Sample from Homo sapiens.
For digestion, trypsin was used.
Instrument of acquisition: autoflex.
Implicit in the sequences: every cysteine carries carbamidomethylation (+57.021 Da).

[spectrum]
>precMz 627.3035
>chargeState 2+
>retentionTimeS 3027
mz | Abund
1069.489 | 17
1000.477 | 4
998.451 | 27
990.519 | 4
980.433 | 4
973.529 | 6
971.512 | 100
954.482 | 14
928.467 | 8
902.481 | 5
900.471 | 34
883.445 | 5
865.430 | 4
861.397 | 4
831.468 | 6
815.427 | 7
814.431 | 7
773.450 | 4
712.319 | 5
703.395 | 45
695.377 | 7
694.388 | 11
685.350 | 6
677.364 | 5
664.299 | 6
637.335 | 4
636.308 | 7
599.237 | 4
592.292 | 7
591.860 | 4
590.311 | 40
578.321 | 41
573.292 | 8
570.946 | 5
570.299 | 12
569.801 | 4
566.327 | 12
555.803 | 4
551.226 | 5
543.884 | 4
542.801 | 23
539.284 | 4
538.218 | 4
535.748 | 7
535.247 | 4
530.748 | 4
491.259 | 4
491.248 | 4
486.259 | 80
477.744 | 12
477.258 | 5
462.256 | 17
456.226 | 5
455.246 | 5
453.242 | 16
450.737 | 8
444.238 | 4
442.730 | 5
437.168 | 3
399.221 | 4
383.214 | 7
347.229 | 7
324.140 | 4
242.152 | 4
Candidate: ALAS[+79.9663]QLQDSLK
Probability: 99%
Runners-up: -
Mods: phosphorylation on S4; Chemical formula: C50H89N14O21P; Precursor mass error: -11.1 ppm; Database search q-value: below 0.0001; Organism: Homo sapiens; Measured neutral mass: 1252.592 Da
Explained peaks: [(347.229, "y3"), (444.238, "y4-H2O"), (450.737, "y8-H3PO4²⁺"), (453.242, "b5-H3PO4"), (462.256, "y4"), (486.259, "y9-H3PO4²⁺"), (535.247, "y9²⁺"), (542.801, "y10-H3PO4²⁺"), (551.226, "b5"), (566.327, "b6-H3PO4"), (573.292, "y5-NH3"), (578.321, "parent-H3PO4²⁺"), (590.311, "y5"), (636.308, "a6"), (664.299, "b6"), (694.388, "b7-H3PO4"), (703.395, "y6"), (814.431, "y7-NH3"), (831.468, "y7"), (900.471, "y8-H3PO4"), (971.512, "y9-H3PO4"), (980.433, "y8-H2O"), (998.451, "y8"), (1069.489, "y9")]